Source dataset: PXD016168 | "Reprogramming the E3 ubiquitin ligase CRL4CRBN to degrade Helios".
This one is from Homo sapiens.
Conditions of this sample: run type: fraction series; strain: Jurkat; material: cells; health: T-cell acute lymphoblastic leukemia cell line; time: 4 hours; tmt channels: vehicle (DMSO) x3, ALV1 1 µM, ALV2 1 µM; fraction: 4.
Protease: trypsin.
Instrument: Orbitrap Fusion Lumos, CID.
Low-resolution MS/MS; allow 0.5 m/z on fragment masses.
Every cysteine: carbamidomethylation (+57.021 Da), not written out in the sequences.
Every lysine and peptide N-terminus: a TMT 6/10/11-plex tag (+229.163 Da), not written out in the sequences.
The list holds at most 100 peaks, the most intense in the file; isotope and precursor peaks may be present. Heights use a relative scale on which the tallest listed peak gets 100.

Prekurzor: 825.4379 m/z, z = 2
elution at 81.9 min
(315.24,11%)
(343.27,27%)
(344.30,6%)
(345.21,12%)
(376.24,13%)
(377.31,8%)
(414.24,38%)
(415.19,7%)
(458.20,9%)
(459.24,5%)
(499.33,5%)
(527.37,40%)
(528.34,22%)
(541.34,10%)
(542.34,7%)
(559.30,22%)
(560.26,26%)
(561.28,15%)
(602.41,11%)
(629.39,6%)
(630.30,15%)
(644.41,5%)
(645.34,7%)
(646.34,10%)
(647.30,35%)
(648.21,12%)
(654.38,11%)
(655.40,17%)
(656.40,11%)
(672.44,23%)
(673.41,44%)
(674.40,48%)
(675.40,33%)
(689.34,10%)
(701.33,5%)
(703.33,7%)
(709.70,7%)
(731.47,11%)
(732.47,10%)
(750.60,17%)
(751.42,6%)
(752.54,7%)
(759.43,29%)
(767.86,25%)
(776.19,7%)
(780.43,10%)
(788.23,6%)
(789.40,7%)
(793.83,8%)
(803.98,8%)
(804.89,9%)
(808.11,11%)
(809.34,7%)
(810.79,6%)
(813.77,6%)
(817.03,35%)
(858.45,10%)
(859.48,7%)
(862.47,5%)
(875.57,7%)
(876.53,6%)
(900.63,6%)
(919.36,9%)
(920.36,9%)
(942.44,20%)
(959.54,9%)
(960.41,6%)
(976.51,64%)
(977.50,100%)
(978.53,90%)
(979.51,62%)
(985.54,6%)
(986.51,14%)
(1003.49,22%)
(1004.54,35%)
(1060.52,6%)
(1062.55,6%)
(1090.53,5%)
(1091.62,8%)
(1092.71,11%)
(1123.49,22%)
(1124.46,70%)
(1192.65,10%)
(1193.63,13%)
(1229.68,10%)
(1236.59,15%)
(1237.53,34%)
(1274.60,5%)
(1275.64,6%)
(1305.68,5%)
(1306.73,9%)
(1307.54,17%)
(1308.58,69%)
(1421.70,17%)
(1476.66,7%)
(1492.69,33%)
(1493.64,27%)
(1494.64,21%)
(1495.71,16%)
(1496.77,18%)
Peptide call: IALFGGSQPQSCR, probability 99%
PTMs: only the fixed ones
Molecular formula: C68[13C]4H117N20[15N]O21S
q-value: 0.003
Peak labels: 647.30 is y5+, 862.47 is y7+, 919.36 is y8+, 976.51 is y9+, 1123.49 is y10+, 1236.59 is y11+, 1307.54 is y12+, 654.38 is y12++, 343.27 is b1+, 414.24 is b2+, 527.37 is b3+, 674.40 is b4+, 731.47 is b5+, 875.57 is b7+, 1003.49 is b8+, 629.39 is y5-H2O+, 630.30 is y5-NH3+, 645.34 is y12-H2O++, 985.54 is b8-H2O+, 986.51 is b8-NH3+, 315.24 is a1+, 499.33 is a3+, 415.19 is b2+ 13C, 648.21 is y5+ 13C